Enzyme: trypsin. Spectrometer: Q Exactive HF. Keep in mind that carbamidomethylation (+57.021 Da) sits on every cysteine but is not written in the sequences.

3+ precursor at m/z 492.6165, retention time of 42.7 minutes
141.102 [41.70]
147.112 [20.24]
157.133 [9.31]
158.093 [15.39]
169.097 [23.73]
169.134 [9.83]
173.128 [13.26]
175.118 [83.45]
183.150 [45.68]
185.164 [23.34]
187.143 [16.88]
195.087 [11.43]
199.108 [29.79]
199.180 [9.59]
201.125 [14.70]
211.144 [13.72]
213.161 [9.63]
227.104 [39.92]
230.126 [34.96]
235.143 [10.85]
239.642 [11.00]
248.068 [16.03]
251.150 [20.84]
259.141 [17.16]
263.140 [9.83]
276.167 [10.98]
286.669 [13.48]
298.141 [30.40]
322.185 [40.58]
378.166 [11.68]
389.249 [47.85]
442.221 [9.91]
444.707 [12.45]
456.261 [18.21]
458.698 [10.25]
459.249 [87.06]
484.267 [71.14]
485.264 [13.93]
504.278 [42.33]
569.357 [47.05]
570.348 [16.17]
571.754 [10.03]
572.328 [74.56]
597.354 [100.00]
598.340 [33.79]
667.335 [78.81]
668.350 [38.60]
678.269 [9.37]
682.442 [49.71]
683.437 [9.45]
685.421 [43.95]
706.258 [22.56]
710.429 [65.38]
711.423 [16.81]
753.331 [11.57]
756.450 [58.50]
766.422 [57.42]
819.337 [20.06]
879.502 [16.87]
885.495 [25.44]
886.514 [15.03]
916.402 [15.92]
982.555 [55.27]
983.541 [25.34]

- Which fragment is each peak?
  {"y1+": 175.118, "y2+": 276.167, "y3+": 389.249, "y4+": 504.278, "y5+": 667.335, "y6+": 766.422, "y7+": 879.502, "b6+": 484.267, "b7+": 597.354, "b8+": 710.429, "y1-NH3+": 158.093, "y2-NH3+": 259.141, "a8+": 682.442, "VYD internal": 378.166}

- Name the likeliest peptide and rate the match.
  {"RGAAGALLVYDITR": "high, 99%"}

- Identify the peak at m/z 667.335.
  The annotation at m/z 667.335 is y5+, which stands for the last 5 residues (YDITR), charge 1+.

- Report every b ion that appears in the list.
  b6, b7 and b8.